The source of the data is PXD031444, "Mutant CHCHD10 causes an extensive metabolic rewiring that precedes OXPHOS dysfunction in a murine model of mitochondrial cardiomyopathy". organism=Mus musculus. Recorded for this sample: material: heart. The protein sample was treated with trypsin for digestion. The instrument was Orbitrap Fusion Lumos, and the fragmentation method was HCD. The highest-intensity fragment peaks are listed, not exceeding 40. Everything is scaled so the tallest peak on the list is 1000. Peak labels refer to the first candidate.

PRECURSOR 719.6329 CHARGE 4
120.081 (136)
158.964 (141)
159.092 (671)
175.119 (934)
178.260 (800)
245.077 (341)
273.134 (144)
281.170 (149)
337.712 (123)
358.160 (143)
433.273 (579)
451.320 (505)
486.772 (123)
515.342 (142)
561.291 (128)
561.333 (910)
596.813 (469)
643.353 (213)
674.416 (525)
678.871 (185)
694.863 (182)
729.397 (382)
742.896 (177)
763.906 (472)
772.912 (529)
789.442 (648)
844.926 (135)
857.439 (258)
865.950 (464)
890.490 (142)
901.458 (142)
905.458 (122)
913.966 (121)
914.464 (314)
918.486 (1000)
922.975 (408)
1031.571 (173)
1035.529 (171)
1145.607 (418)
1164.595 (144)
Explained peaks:
imm W	159.09
y1	175.12
int. DE	245.08
int. LDE	358.16
b1	433.27
y8++	486.77
y4	515.34
b2	561.33
y11++	643.35
b3	674.42
y12++	678.87
y13++	729.40
y14-H2O++	763.91
y14++	772.91
b4	789.44
y15-NH3++	857.44
y15++	865.95
a5	890.49
b5-NH3	901.46
y16-H2O++	913.97
y16-NH3++	914.46
b5	918.49
y16++	922.98
b6	1031.57
y18-NH3++	1035.53
b7	1145.61
First choice: [TMTpro]-QQLDELNWSTALAEGERDALRR
Confidence: near certain, 99%
Modifications: a TMTpro tag on the N-terminus
Elemental formula: C116[13C]7H200N36[15N]2O41
From protein: Synemin (Synm, Q70IV5)
Measured neutral mass: 2874.502 Da
Residues whose order the peaks leave open: L12-E14, G15-D18, A19-R21